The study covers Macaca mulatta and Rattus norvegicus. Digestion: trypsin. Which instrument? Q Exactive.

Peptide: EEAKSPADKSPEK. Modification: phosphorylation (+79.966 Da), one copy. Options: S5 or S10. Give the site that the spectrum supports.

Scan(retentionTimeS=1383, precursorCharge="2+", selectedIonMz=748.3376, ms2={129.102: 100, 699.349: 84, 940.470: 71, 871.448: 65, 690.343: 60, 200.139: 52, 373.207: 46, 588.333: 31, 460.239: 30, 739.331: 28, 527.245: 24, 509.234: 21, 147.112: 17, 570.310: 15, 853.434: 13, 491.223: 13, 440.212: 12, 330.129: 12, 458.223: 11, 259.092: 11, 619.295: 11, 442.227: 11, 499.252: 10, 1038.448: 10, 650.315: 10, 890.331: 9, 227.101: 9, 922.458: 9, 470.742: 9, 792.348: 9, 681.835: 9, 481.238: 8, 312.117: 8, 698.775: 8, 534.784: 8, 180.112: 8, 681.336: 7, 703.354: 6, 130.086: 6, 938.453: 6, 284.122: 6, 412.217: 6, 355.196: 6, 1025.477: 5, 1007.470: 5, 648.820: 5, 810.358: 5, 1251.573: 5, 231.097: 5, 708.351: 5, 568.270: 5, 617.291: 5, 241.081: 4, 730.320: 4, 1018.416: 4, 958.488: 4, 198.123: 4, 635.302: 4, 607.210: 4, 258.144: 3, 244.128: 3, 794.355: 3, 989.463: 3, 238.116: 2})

Result: site S5, EEAKS[+79.9663]PADKSPEK. There is a fit between y4+ at 460.239, y5+ at 588.333 and y8+ at 871.448 and S5, and none between y4+ at 460.239, y5+ at 588.333 and y8+ at 871.448 and S10.

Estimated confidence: very high, 99%
Fragment annotation: {"y1-H2O+": 129.10, "y1-NH3+": 130.09, "y1+": 147.11, "internal-AK": 200.14, "internal-PE": 227.10, "a2+": 231.10, "b2-H2O+": 241.08, "internal-DK": 244.13, "y2-H2O+": 258.14, "b2+": 259.09, "internal-PAD": 284.12, "b3-H2O+": 312.12, "b3+": 330.13, "y3-H2O+": 355.20, "y3+": 373.21, "internal-PADK": 412.22, "b4-H2O+": 440.21, "y4-H2O+": 442.23, "b4+": 458.22, "y4+": 460.24, "y9-H3PO4++": 470.74, "internal-PADKS": 499.25, "b5-H3PO4+": 527.25, "y10-H3PO4++": 534.78, "y11-H3PO4++": 570.31, "y5+": 588.33, "b5-H2O+": 607.21, "y11++": 619.30, "prec-H3PO4++": 699.35, "y6+": 703.35, "prec-H2O++": 739.33, "b8-H3PO4+": 810.36, "y8-H2O+": 853.43, "y8+": 871.45, "b8-H2O+": 890.33, "b9-H3PO4+": 938.45, "y9-H3PO4+": 940.47, "b9-H2O+": 1018.42, "y9+": 1038.45, "b12-H3PO4+": 1251.57}